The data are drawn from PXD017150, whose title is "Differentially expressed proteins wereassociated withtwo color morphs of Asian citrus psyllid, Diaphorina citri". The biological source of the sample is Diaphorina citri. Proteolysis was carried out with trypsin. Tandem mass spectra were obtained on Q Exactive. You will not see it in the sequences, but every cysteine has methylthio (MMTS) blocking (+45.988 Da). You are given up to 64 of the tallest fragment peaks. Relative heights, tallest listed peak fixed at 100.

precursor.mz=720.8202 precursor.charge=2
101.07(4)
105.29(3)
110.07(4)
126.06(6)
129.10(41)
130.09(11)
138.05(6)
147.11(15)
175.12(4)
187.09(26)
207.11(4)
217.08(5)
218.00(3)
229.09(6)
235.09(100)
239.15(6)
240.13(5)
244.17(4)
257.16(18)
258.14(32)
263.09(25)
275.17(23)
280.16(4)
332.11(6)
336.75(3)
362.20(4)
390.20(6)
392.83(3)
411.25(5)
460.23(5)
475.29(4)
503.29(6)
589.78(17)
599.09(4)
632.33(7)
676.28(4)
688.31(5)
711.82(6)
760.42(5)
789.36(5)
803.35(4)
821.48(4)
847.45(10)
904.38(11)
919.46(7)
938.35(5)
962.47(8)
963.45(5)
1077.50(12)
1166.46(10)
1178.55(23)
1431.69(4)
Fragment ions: y_1 +K 147.11, y_2 +Q 275.17, y_3 +D 390.20, y_4 +L 503.29, y_5 +E 632.33, y_6 +K 760.42, y_7 +S 847.45, y_8 +D 962.47, y_9 +D 1077.50, y_10 +T 1178.55, y_10^2 589.78, b_2 +CL 263.09, b_8 938.35, b_10 +LD 1166.46, y_1-18 129.10, y_1-17 130.09, y_2-18 257.16, y_2-17 258.14, a_2 235.09, p-18^2 711.82, internal TD 217.08, internal TDD 332.11, immonium Q 101.07
Possible sequences:
* CLTDDSKELDQK (99%)
Modifications: only the fixed ones; Formula: C57H97N15O24S2; Calculated mass: 1439.6272 Da; Precursor error: -1.0 ppm; Bond coverage: 10 of 11; Organism: Diaphorina citri; Observed mass: 1439.626 Da